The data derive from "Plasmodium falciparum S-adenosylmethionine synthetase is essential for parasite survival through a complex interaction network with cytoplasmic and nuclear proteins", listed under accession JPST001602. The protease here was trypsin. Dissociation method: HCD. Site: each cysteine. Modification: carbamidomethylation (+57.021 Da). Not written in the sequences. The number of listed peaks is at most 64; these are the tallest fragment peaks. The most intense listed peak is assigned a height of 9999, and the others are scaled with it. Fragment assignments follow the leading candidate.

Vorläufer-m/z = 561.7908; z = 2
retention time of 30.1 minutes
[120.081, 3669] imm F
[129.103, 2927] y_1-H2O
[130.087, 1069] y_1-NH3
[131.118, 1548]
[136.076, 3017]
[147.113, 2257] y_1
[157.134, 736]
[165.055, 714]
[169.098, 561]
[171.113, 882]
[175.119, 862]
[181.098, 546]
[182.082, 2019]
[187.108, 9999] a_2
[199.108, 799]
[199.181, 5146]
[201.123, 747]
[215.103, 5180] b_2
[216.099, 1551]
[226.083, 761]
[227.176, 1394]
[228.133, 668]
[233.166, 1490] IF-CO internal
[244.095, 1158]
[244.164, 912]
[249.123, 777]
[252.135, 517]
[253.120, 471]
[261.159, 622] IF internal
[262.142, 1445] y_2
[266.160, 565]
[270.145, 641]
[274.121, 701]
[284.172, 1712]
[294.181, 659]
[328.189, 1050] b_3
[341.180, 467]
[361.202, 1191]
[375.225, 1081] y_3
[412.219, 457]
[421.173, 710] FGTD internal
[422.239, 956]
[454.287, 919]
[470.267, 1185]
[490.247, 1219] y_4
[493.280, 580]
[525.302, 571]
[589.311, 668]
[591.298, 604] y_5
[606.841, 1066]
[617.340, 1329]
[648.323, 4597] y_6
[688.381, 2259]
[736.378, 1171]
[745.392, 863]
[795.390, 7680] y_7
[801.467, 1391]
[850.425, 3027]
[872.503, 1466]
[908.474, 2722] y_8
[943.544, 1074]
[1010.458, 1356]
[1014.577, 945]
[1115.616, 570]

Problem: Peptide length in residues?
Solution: The peptide is 10 residues long.

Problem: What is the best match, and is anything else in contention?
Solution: DVIFGTDLDK (0.99)
Likely interfering peptide: IINEPTAAAIAYGLHK (3+, m/z 561.32): b_2 227.176, y_2 284.172, y_5 617.340, y_6 688.381, y_7 801.467, y_8 872.503, y_9 943.544, y_10 1014.577, y_11 1115.616